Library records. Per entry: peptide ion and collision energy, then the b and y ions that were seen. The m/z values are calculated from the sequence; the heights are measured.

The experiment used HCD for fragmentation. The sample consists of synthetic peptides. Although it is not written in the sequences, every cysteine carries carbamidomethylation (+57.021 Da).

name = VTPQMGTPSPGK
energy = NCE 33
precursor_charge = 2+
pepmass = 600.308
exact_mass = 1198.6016
Peak	m/z	Rel. Int.	Ion
1	147.113	4	y_1
2	201.123	13	b_2
3	204.134	4	y_2
4	301.187	35	y_3
5	388.219	3	y_4
6	451.724	3	y_9²⁺
7	485.272	27	y_5
8	500.250	100	y_10²⁺
9	550.774	6	y_11²⁺
10	586.320	5	y_6
11	643.341	25	y_7
12	774.381	57	y_8
13	902.440	13	y_9
14	999.493	34	y_10
15	1100.541	1	y_11
$$$$

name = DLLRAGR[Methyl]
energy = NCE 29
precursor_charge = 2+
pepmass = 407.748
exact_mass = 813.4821
Peak	m/z	Rel. Int.	Ion
1	189.135	6	y_1
2	229.118	12	b_2
3	237.151	2	y_4²⁺
4	246.156	3	y_2
5	285.174	5	b_5²⁺
6	293.693	5	y_5²⁺
7	317.193	16	y_3
8	350.235	100	y_6²⁺
9	498.303	3	b_4
10	569.341	27	b_5
11	626.362	4	b_6
$$$$

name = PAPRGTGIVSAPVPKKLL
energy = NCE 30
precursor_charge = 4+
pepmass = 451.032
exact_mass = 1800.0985
Peak	m/z	Rel. Int.	Ion
1	132.102	12	y_1
2	169.097	26	b_2
3	245.186	4	y_2
4	299.718	41	y_5²⁺
5	319.174	3	b_7²⁺
6	373.281	21	y_3
7	375.716	36	b_8²⁺
8	397.779	25	y_7²⁺
9	425.251	36	b_9²⁺
10	433.297	6	y_8²⁺
11	468.767	56	b_10²⁺
12	476.813	7	y_9²⁺
13	501.376	8	y_4
14	504.285	34	b_11²⁺
15	526.347	5	y_10²⁺
16	545.010	16	y_16³⁺
17	552.812	3	b_12²⁺
18	568.689	6	y_17³⁺
19	580.320	1	b_6
20	598.429	100	y_5
21	637.342	9	b_7
22	697.497	6	y_6
23	750.426	29	b_8
24	794.550	18	y_7
25	849.494	6	b_9
26	865.587	2	y_8
27	936.526	3	b_10
28	952.619	3	y_9
29	1007.563	5	b_11
$$$$

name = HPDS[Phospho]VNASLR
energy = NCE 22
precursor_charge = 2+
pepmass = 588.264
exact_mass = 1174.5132
Peak	m/z	Rel. Int.	Ion
1	175.119	6	y_1
2	235.119	89	b_2
3	288.203	2	y_2
4	350.146	5	b_3
5	375.235	4	y_3
6	446.272	4	y_4
7	517.144	3	b_4
8	519.734	100	y_9²⁺
9	560.315	7	y_5
10	659.383	8	y_6
11	730.256	2	b_6
12	801.293	2	b_7
13	826.382	15	y_7
14	888.325	1	b_8
15	941.409	55	y_8
16	1001.409	1	b_9
17	1038.462	20	y_9
$$$$

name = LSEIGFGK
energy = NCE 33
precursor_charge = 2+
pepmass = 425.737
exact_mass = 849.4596
Peak	m/z	Rel. Int.	Ion
1	147.113	67	y_1
2	201.123	28	b_2
3	204.134	60	y_2
4	261.158	4	y_5²⁺
5	330.166	21	b_3
6	351.203	42	y_3
7	408.224	93	y_4
8	521.308	64	y_5
9	650.351	38	y_6
10	737.383	100	y_7
$$$$

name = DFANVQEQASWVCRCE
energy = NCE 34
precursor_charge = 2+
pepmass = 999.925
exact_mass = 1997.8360
Peak	m/z	Rel. Int.	Ion
1	148.060	5	y_1
2	263.103	100	b_2
3	308.091	13	y_2
4	334.140	60	b_3
5	448.183	53	b_4
6	464.192	33	y_3
7	547.251	45	b_5
8	624.223	79	y_4
9	675.310	4	b_6
10	723.291	60	y_5
11	804.352	5	b_7
12	909.371	43	y_6
13	996.403	72	y_7
14	1003.448	3	b_9
15	1067.440	56	y_8
16	1195.498	42	y_9
17	1324.541	39	y_10
18	1452.599	26	y_11
19	1551.668	3	y_12
$$$$

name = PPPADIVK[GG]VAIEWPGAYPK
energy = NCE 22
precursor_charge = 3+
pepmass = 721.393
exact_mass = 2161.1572
Peak	m/z	Rel. Int.	Ion
1	147.113	3	y_1
2	195.113	5	b_2
3	244.166	31	y_2
4	363.203	5	b_4
5	407.229	9	y_3
6	466.764	15	b_8²⁺
7	478.230	11	b_5
8	516.298	19	b_9²⁺
9	530.777	7	y_9²⁺
10	535.287	5	y_5
11	551.816	64	b_10²⁺
12	566.295	5	y_10²⁺
13	591.314	18	b_6
14	608.358	52	b_11²⁺
15	615.830	7	y_11²⁺
16	632.340	92	y_6
17	672.880	45	b_12²⁺
18	690.382	100	b_7
19	736.898	18	y_12²⁺
20	765.919	34	b_13²⁺
21	818.420	72	y_7
22	842.975	5	y_14²⁺
23	878.475	7	b_16²⁺
24	932.520	16	b_8
25	947.462	79	y_8
26	960.007	21	b_17²⁺
27	984.533	24	y_17²⁺
28	1031.588	13	b_9
29	1033.059	11	y_18²⁺
30	1060.546	69	y_9
31	1131.583	56	y_10
32	1230.652	16	y_11
$$$$

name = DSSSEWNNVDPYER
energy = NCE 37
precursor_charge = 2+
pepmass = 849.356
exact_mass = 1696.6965
Peak	m/z	Rel. Int.	Ion
1	175.119	15	y_1
2	203.066	7	b_2
3	304.162	3	y_2
4	467.225	2	y_3
5	506.173	1	b_5
6	564.278	100	y_4
7	679.305	9	y_5
8	778.373	4	y_6
9	892.416	6	y_7
10	1006.459	9	y_8
11	1192.538	6	y_9
$$$$

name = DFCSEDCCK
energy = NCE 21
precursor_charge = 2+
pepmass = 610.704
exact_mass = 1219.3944
Peak	m/z	Rel. Int.	Ion
1	147.113	5	y_1
2	263.103	30	b_2
3	307.143	6	y_2
4	423.133	36	b_3
5	467.174	8	y_3
6	479.657	100	y_7²⁺
7	510.165	4	b_4
8	553.191	9	y_8²⁺
9	582.201	19	y_4
10	639.208	3	b_5
11	711.244	18	y_5
12	754.235	3	b_6
13	798.276	73	y_6
14	914.266	1	b_7
15	958.306	57	y_7
16	1074.296	2	b_8
$$$$

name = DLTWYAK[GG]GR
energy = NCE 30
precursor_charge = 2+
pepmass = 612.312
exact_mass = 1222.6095
Peak	m/z	Rel. Int.	Ion
1	175.119	4	y_1
2	229.118	26	b_2
3	232.140	11	y_2
4	330.166	18	b_3
5	354.693	2	y_5²⁺
6	447.733	6	y_6²⁺
7	474.278	14	y_3
8	516.245	3	b_4
9	545.315	50	y_4
10	554.799	2	y_8²⁺
11	708.379	100	y_5
12	894.458	52	y_6
13	995.506	27	y_7
$$$$

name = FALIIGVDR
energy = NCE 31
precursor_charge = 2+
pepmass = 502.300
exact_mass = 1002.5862
Peak	m/z	Rel. Int.	Ion
1	175.119	12	y_1
2	219.113	60	b_2
3	280.164	1	y_5²⁺
4	290.146	2	y_2
5	332.197	51	b_3
6	389.214	5	y_3
7	445.281	12	b_4
8	446.236	58	y_4
9	559.320	100	y_5
10	672.404	50	y_6
11	785.488	37	y_7
12	856.525	9	y_8
$$$$

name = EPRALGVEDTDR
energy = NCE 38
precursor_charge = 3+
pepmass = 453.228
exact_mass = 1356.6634
Peak	m/z	Rel. Int.	Ion
1	175.119	100	y_1
2	196.100	2	y_3²⁺
3	290.146	23	y_2
4	383.204	5	b_3
5	391.194	89	y_3
6	454.241	6	b_4
7	484.246	5	b_9²⁺
8	506.221	74	y_4
9	567.325	6	b_5
10	614.818	3	y_11²⁺
11	624.346	42	b_6
12	635.263	85	y_5
13	723.415	8	b_7
14	734.332	3	y_6
15	791.353	9	y_7
$$$$

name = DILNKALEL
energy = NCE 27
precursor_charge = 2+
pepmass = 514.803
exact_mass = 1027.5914
Peak	m/z	Rel. Int.	Ion
1	132.102	36	y_1
2	229.118	49	b_2
3	261.145	7	y_2
4	342.202	7	b_3
5	400.747	9	y_7²⁺
6	449.256	1	b_8²⁺
7	456.245	3	b_4
8	573.361	9	y_5
9	584.340	4	b_5
10	655.377	16	b_6
11	687.404	41	y_6
12	768.461	29	b_7
13	800.488	100	y_7
14	897.504	29	b_8
$$$$

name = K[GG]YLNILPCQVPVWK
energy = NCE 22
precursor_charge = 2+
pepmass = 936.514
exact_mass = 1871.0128
Peak	m/z	Rel. Int.	Ion
1	333.192	7	y_2
2	406.208	14	b_2
3	519.293	19	b_3
4	529.313	41	y_4
5	628.382	5	y_5
6	746.420	37	b_5
7	859.504	67	b_6
8	1013.524	100	y_8
9	1126.608	47	y_9
10	1239.692	7	y_10
11	1343.714	27	b_10
12	1353.735	16	y_11
13	1466.819	15	y_12
14	1539.835	6	b_12
$$$$